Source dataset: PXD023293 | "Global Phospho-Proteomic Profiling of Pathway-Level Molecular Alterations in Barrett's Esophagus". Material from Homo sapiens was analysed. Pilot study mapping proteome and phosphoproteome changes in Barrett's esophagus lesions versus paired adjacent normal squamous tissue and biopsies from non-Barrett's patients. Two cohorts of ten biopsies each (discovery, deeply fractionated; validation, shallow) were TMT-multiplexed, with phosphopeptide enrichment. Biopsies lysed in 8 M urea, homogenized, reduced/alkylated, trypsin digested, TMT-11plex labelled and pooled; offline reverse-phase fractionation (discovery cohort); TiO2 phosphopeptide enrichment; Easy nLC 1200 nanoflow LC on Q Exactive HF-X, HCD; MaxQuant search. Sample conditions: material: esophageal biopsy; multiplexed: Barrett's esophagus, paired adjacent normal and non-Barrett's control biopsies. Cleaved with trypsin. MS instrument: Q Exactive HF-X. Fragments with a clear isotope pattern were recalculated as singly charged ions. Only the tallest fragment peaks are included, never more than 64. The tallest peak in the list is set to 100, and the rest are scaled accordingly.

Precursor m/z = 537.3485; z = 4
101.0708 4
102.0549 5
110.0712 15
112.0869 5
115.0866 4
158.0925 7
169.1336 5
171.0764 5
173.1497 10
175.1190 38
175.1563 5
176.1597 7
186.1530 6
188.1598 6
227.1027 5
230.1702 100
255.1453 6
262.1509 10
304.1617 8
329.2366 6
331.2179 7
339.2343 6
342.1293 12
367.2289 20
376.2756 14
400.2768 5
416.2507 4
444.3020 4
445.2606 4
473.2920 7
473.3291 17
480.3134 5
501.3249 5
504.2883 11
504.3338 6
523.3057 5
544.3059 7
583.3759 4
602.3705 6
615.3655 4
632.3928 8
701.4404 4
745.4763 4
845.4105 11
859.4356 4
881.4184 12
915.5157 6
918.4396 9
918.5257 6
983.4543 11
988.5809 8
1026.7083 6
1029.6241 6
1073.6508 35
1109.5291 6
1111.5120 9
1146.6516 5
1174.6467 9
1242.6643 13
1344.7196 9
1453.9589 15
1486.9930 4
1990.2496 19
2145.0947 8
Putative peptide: [TMT6plex]-TIK[TMT6plex]K[TMT6plex]ENIQQK[TMT6plex], 90%
Chemical formula: C85[13C]16H176N20[15N]4O25
Error: -0.4 ppm
Matched intensity: 25%
Cleavages seen: 6 of 9
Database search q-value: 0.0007
Source protein: Golgin subfamily B member 1 (GOLGB1, Q14789)
Protein positions: 2447-2456
Residues whose order the peaks leave open: K3-N6
Assignments: 230.17 cleaved tag, 376.28 y1+, 632.39 y3+, 331.22 b1+, 504.33 y2+, 102.05 immonium E, 615.37 y3-NH3+, 745.48 y4+, 101.07 immonium Q, 444.30 b2+